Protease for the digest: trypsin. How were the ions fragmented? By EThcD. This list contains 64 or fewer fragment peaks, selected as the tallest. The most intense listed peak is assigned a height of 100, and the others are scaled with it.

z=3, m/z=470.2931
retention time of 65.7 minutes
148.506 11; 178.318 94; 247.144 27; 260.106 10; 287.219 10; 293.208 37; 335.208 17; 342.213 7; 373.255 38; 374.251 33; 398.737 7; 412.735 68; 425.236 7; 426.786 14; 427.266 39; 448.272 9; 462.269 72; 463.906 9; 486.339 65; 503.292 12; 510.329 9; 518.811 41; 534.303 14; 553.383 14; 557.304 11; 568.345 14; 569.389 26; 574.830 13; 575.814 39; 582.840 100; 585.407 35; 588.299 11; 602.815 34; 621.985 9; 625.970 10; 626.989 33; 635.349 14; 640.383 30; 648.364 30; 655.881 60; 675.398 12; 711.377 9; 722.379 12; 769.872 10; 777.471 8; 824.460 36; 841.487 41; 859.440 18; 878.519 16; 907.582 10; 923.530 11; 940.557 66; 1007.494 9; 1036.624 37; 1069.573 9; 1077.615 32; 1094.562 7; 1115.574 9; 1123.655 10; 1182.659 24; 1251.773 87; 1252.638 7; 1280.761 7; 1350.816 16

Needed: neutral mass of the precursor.
The m/z less the proton mass (1.00728), all multiplied by 3, is 1407.857 Da.

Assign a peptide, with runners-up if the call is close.
LRSEAPGIVLVVR
Est. probability: 0.99

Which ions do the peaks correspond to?
c(2) 287.22
y(5)++ 293.21
y(3) 373.26
c(3) 374.25
b(8)++ 412.74
y(8)++ 426.79
b(9)++ 462.27
y(4) 486.34
c(4) 503.29
b(10)++ 518.81
b(5) 557.30
b(11)++ 568.35
z(5) 569.39
y(5) 585.41
z(12)++ 640.38
b(7) 711.38
b(8) 824.46
c(8) 841.49
z(9) 907.58
b(9) 923.53
c(9) 940.56
z(11) 1123.66
c(12) 1251.77
z(12)+H 1280.76